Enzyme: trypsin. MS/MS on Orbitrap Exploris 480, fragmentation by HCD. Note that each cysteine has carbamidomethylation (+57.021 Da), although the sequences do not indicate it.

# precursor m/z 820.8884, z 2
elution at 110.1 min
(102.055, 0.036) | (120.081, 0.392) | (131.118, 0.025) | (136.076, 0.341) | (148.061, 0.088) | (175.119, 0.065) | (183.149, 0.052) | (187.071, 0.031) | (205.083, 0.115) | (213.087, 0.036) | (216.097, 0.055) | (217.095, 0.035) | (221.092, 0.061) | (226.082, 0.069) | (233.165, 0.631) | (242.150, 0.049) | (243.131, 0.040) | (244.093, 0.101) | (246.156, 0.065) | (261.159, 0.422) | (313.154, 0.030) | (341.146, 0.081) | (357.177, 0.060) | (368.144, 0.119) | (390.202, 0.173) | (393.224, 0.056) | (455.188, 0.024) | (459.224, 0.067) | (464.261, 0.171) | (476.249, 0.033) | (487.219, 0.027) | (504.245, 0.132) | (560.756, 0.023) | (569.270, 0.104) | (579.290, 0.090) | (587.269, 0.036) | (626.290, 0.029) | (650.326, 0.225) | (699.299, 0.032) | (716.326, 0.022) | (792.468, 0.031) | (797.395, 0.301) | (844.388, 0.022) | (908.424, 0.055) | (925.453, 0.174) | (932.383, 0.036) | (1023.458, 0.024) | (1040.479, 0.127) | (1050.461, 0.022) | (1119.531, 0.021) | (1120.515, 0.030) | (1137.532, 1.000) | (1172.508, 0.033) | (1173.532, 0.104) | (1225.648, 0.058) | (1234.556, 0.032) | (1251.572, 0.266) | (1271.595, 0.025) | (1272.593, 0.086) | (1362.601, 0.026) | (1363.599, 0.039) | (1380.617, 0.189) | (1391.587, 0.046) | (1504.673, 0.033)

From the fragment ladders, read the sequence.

Precursor record: m/z 820.8884 | charge 2+ | neutral mass 1639.762 Da.

Start at 19.018 (water plus a proton) and follow the y series from the C-terminus:
y1 175.119: +156.101 = R
y2 246.156: +71.037 = A
y3 393.224: +147.068 = F
y4 464.261: +71.037 = A
y5 579.290: +115.029 = D
y6 650.326: +71.036 = A
y7 797.395: +147.069 = F
y8 925.453: +128.058 = Q
y9 1040.479: +115.026 = D
y10 1137.532: +97.053 = P
y11 1251.572: +114.040 = N
y12 1380.617: +129.045 = E
Mass difference, last y ion to MH+: 260.15 = possibly F + L/I (order not shown)

Start at 1.007 (a proton) and follow the b series from the N-terminus:
b2 261.159: +260.152 = possibly F + L/I (order not shown)
b3 390.202: +129.043 = E
b4 504.245: +114.043 = N
b6 716.326: +212.081 = possibly D + P (order not shown)
b7 844.388: +128.062 = Q

That gives <gap 260.152>ENPDQFADAFAR; these steps do not settle the rest.

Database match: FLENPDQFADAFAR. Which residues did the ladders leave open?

- FL: calculated 260.152, observed 260.152
The whole peptide comes to 1639.763 Da, against 1639.762 measured.

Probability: 99%
Ion assignments: y10 at 1137.532, a2 at 233.165, b2 at 261.159, Imm-F at 120.081, y7 at 797.395, y11 at 1251.572, y6 at 650.326, y12 at 1380.617, y8 at 925.453, b3 at 390.202, y4 at 464.261, b4 at 504.245, y9 at 1040.479, y10++ at 569.270, int. EN at 244.093, y5 at 579.290, int. ENP at 341.146, int. EN-H2O at 226.082, y2 at 246.156, y1 at 175.119, int. LEN at 357.177, y3 at 393.224, int. EN-CO at 216.097, y8-NH3 at 908.424, y12-NH3 at 1363.599, Imm-E at 102.055, int. PD at 213.087, a4 at 476.249, b6-NH3 at 699.299, y11-NH3 at 1234.556, int. AD at 187.071, y10-NH3 at 1120.515, y11++ at 626.290, b4-NH3 at 487.219, y12-H2O at 1362.601, int. NPDQ at 455.188, y9-NH3 at 1023.458, y10-NH3++ at 560.756, b6 at 716.326, b7 at 844.388, y10-H2O at 1119.531